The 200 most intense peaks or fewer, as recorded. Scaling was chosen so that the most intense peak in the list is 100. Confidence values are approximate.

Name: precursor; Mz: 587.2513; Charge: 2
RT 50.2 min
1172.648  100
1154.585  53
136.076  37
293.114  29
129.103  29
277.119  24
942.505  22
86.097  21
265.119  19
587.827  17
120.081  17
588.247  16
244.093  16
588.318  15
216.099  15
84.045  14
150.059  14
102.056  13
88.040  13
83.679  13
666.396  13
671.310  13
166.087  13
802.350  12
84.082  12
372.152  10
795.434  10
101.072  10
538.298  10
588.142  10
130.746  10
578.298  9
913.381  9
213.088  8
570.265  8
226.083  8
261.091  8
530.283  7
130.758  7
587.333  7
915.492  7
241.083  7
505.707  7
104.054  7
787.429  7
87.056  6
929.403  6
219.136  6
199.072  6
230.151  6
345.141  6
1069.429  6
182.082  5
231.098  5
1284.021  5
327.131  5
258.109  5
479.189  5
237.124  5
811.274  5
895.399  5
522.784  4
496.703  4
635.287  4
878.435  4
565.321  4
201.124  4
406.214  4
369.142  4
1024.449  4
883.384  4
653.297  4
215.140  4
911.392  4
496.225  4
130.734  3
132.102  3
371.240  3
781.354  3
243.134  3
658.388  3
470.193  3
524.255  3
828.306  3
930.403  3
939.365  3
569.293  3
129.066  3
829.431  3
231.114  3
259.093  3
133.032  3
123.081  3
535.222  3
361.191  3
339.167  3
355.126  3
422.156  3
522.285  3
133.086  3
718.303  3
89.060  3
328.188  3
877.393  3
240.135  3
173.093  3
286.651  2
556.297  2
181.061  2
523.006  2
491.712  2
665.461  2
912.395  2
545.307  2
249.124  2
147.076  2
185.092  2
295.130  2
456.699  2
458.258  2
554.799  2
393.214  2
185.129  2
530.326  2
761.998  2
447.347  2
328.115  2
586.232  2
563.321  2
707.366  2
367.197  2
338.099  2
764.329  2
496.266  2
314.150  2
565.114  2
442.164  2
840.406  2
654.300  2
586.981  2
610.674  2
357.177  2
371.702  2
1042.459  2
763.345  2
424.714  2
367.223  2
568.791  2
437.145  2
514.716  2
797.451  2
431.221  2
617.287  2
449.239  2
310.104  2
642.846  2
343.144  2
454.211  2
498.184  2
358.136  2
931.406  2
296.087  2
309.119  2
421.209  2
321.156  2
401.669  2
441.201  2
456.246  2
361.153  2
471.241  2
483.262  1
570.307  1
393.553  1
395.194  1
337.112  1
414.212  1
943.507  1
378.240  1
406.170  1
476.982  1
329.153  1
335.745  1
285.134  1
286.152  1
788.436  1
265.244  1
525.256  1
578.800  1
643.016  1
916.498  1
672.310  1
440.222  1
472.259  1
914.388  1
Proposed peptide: NEQMTKYEM
Posterior probability: 99%
Other candidates: none found
Mods: none; Chemical formula: C48H76N12O18S2; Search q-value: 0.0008; Protein match: Methionine adenosyltransferase 2 subunit beta (MAT2B, Q9NZL9); Neutral mass: 1172.488 Da
Fragment assignments:
- y1, 150.059
- y3, 442.164
- y4, 570.265
- y5, 671.310
- y6, 802.350
- b2, 244.093
- b3, 372.152
- b7, 895.399
- b8, 1024.449
- y2-H2O, 261.091
- y4-NH3 2+, 277.119
- y5-H2O, 653.297
- y7-NH3, 913.381
- y7-H2O 2+, 456.699
- b2-H2O, 226.083
- b3-NH3, 355.126
- b7-H2O, 877.393
- a1, 87.056
- a2, 216.099
- int QMT-H2O, 343.144
- int QMT, 361.153
- int MTK, 361.191
- int TKY, 393.214
- int KYE, 421.209
- int MTKY, 524.255
- immonium E-H2O, 84.045
- immonium K-NH3, 84.082
- immonium Q, 101.072
- immonium E, 102.056
- immonium M, 104.054
- immonium Y, 136.076
- int MTKY 13C, 525.256
- y5-H2O 13C, 654.300
- y5 13C, 672.310
- y7-NH3 13C, 914.388
Further peaks fit a co-eluting peptide: ETFEKSRLY [z=2] - y1 182.082, b2 231.098, y4 538.298, y5 666.396, y6 795.434, b7 878.435, y7 942.505

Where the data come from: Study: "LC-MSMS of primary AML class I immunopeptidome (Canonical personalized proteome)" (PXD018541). Biological source: Homo sapiens. The sample: material: xenograft tumor from NSG mouse; clinical group: acute myeloid leukemia; extract: MHC class I peptides. No digest: the peptides were measured without adding a protease. The measurements were made on Q Exactive HF.